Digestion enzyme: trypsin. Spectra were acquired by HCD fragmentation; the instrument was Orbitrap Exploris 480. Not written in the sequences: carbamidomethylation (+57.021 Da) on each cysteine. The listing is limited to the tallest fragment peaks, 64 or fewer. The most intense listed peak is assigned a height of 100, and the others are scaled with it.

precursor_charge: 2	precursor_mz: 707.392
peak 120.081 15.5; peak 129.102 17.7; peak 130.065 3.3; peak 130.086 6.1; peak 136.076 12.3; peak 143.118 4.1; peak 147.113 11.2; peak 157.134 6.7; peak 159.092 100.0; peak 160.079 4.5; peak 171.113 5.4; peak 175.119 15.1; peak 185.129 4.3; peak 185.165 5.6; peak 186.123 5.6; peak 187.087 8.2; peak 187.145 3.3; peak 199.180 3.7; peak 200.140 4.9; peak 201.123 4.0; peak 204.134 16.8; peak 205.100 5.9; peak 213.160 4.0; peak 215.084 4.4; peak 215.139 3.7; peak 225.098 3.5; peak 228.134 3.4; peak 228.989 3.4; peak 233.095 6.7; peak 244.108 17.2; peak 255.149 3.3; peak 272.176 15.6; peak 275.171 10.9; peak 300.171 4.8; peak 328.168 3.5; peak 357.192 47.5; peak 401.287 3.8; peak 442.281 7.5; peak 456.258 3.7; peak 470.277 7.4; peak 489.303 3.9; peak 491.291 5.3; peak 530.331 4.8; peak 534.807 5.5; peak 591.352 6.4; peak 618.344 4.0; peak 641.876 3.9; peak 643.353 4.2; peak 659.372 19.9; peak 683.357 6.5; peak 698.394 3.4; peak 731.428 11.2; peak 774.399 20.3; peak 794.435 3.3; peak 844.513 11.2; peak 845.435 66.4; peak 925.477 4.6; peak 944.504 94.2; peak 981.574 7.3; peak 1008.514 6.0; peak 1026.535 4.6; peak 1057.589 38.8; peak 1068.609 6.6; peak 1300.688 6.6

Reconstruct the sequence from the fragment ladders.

The precursor m/z of 707.392 at charge 2+ translates to a neutral mass of 1412.769 Da.

The y series is read from the C-terminus and starts from water plus a proton (19.018):
y1 175.119: +156.101 = R
y3 401.287: +226.168 = maybe L/I + L/I
y4 530.331: +129.044 = E
y5 659.372: +129.041 = E
y6 774.399: +115.027 = D
y7 845.435: +71.036 = A
y8 944.504: +99.069 = V
y9 1057.589: +113.085 = L/I
y11 1300.688: +243.099 = a gap that could be D + Q, or E + N, or G + W
What is left from the last y ion to MH+: 113.09 = L/I

Start at 1.007 (a proton) and follow the b series from the N-terminus:
b2 171.113: +170.106 = a gap that could be A + V, or G + L/I
b3 357.192: +186.079 = W
b4 470.277: +113.085 = L/I

Given the precursor mass, the b ion at 171.113 and the y ion at 1300.688 break bonds that are 57.02 apart: G

From these steps alone: LGWLVADEE<226.168>R. Mass does not tell L from I, so L stands for either.

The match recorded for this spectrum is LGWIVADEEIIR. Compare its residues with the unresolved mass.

226.168: II, 226.168 by calculation
Whole peptide: calculated 1412.766 Da, measured 1412.769.

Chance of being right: 99%
Peaks accounted for:
175.119 y1
401.287 y3
530.331 y4
659.372 y5
774.399 y6
845.435 y7
944.504 y8
1057.589 y9
1300.688 y11
171.113 b2
357.192 b3
470.277 b4
143.118 a2
442.281 a4
185.165 int. IV-CO
213.160 int. IV
244.108 int. GW
272.176 int. WI-CO
300.171 int. WI
456.258 int. GWIV
159.092 immonium W